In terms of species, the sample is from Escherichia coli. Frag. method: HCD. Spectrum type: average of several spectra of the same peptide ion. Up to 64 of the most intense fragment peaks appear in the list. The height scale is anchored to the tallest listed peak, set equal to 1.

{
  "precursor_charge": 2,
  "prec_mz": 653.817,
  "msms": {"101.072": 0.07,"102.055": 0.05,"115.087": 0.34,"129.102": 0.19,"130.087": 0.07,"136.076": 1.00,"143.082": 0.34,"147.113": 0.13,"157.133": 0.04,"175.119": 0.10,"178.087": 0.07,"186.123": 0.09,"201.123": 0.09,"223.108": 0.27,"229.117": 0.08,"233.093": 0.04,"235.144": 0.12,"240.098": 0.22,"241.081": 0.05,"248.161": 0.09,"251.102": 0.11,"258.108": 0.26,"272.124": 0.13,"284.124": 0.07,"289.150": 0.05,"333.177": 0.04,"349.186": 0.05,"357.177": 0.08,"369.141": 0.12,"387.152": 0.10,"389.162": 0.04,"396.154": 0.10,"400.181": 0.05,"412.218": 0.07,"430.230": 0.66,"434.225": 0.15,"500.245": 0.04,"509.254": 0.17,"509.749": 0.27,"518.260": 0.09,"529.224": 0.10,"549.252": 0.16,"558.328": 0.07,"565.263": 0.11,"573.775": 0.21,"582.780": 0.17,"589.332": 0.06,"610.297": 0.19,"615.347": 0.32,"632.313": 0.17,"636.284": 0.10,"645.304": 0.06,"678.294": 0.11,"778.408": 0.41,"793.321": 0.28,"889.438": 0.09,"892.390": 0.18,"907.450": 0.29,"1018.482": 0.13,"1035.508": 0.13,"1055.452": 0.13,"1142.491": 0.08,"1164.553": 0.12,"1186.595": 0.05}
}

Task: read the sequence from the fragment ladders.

For the precursor at m/z 653.817 in charge state 2+, the neutral mass is 1305.619 Da.

Here is the y series, read from the C-terminus and starting from water plus a proton (19.018):
y1 147.113: +128.095 = K
y(n) 333.177: +186.064 = a gap, perhaps W, or A + D, or E + G
y(n) 430.230: +97.053 = P
y(n) 558.328: +128.098 = K
y(n) 615.347: +57.019 = G
y(n) 778.408: +163.061 = Y
y(n) 907.450: +129.042 = E
y(n) 1035.508: +128.058 = Q
y(n) 1164.553: +129.045 = E
Delta (MH+ - last y): 142.07 = a gap consistent with A + A

From a start of one proton (1.007), the b ions read from the N-terminal end:
b(n) 143.082: +142.075 = a gap consistent with A + A
b(n) 272.124: +129.042 = E
b(n) 400.181: +128.057 = Q
b(n) 529.224: +129.043 = E

Combined: [142.075 Da]EQEYGKP[186.064 Da]K. These steps give only the mass of each gap.

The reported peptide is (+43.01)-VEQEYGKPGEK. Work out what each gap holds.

142.075: (+43.01)-V, 142.074 by calculation
186.064: GE, 186.064 by calculation
The peptide's calculated mass is 1305.620 Da.

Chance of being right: 99%
Fragment ions:
Imm-Y	136.076
y4	430.230
y7	778.408
b1	143.082
a1	115.087
y6	615.347
y8	907.450
y9-NH3++	509.749
internal EQ	258.108
internal EQ-H2O	240.098
y10-H2O++	573.775
y1-H2O	129.102
y10++	582.780
y9-H2O++	509.254
b2	272.124
y9	1035.508
y9-NH3	1018.482
y1	147.113
internal EQE-H2O	369.141
y10	1164.553
b4	529.224
internal EQE	387.152
y9++	518.260
y8-H2O	889.438
internal GK	186.123
Imm-Q	101.072
y1-NH3	130.087
y4-H2O	412.218
y5	558.328
internal PGE	284.124
parent-NH3++	645.304
b3	400.181
internal YGK	349.186
Imm-E	102.055
y3	333.177